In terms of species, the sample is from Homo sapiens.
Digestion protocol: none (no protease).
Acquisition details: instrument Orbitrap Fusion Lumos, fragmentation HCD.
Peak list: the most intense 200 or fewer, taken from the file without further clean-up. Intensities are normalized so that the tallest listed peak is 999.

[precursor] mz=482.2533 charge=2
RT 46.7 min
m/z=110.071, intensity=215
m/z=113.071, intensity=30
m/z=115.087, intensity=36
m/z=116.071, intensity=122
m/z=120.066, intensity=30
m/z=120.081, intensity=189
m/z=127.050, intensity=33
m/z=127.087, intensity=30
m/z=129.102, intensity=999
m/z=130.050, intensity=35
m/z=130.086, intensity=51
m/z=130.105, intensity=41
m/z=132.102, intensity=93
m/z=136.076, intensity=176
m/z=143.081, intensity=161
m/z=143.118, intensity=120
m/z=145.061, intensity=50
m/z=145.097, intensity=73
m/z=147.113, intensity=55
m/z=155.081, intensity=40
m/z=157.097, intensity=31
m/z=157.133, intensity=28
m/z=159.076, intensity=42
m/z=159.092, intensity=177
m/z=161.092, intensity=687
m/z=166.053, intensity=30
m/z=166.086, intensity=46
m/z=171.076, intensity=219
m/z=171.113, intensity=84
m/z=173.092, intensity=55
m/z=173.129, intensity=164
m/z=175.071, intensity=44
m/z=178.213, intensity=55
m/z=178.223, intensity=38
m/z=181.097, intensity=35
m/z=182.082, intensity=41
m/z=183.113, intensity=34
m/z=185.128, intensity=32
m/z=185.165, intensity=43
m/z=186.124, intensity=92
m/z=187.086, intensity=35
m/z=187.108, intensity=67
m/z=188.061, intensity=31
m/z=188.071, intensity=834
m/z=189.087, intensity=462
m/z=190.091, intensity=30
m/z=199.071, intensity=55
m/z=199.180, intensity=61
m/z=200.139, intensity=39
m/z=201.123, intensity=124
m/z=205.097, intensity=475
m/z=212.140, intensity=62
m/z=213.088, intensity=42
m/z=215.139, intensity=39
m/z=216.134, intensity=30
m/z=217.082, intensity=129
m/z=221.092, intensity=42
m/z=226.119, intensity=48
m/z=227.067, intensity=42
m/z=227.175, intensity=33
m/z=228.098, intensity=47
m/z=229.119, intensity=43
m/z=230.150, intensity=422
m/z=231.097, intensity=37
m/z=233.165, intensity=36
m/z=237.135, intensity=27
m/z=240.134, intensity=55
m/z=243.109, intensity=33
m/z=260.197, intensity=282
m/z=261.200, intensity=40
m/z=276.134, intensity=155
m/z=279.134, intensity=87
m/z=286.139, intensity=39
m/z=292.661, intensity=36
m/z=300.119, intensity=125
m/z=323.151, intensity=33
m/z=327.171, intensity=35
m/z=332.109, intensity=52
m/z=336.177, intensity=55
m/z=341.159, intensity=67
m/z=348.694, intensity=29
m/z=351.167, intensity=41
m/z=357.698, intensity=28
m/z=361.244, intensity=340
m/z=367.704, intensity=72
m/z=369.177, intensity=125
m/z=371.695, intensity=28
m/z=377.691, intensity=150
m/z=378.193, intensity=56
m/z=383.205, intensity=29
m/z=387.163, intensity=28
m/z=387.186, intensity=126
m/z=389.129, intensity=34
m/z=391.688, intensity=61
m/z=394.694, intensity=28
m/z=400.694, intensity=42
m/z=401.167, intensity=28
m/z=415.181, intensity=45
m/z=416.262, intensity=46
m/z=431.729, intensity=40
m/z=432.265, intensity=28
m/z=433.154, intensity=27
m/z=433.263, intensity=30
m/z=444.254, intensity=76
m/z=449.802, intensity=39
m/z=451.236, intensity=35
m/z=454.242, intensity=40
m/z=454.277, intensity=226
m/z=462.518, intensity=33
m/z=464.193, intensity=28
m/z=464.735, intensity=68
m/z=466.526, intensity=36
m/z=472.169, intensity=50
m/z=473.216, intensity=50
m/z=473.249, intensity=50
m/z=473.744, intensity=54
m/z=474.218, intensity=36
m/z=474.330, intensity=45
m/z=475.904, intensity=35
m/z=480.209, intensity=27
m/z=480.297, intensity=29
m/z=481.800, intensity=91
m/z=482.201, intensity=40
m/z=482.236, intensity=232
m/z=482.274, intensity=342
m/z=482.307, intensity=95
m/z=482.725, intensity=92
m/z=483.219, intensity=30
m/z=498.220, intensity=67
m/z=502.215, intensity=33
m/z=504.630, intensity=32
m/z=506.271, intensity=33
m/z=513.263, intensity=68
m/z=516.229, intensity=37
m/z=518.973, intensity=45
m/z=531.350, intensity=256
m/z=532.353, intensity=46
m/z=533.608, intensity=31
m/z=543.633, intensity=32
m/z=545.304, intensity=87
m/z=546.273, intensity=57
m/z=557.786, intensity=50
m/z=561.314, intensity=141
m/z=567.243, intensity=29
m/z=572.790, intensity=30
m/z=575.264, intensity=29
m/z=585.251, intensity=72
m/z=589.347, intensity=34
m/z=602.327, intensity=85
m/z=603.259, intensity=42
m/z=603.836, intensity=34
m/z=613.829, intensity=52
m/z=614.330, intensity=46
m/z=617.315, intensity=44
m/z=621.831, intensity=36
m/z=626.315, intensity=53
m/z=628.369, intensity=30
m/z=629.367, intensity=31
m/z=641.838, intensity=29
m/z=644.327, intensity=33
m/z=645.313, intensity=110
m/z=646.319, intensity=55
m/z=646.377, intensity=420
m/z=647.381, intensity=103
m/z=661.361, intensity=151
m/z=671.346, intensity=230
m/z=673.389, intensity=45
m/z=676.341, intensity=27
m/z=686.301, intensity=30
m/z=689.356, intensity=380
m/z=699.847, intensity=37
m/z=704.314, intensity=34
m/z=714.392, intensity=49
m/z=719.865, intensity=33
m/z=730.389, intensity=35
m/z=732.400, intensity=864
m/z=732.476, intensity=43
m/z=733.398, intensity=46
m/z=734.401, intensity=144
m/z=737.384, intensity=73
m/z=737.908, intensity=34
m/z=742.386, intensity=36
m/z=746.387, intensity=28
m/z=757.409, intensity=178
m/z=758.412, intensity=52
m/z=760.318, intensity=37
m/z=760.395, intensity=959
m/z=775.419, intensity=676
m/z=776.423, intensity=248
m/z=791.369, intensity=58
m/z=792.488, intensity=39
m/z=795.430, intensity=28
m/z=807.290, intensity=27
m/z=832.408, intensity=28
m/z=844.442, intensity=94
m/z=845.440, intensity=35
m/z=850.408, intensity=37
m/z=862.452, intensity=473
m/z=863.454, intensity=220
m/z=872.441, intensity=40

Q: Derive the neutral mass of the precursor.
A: Result 962.492 Da; calc: (m/z − 1.00728) × 2.

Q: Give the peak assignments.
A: y_1 +I 132.10, y_2 +K 260.20, y_3 +T 361.24, y_4 +I 474.33, y_5 +G 531.35, y_6 +D 646.38, y_7 +E 775.42, y_8 +S 862.45, y_8++ 431.73, b_2 +TS 189.09, b_4 +ED 433.15, b_6 +GI 603.26, b_7 +T 704.31, b_8 +K 832.41, y_6-H2O 628.37, y_7-H2O 757.41, y_8-H2O 844.44, b_2-H2O 171.08, b_3-H2O 300.12, b_5-H2O 472.17, b_6-H2O 585.25, b_7-H2O 686.30, a_2 161.09, a_6 575.26, prec-H2O++ 473.25, prec-NH3++ 473.74, int. DGI 286.14, int. SED 332.11, int. DGIT 387.19, int. SEDG 389.13, int. EDGI 415.18, b_2 isotope 190.09, y_2 isotope 261.20, y_5 isotope 532.35, y_6 isotope 647.38, y_7-H2O isotope 758.41, y_7 isotope 776.42, y_8-H2O isotope 845.44, y_8 isotope 863.45

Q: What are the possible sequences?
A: TSEDGITKI 99%

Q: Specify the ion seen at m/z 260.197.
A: m/z: 260.197 | Ion: y_2 | Description: the last 2 residues (KI), charge 1+

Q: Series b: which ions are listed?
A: b2, b4, b6, b7 and b8.

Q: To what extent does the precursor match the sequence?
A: m/z (calc) = 482.2533; error = 0.0 ppm.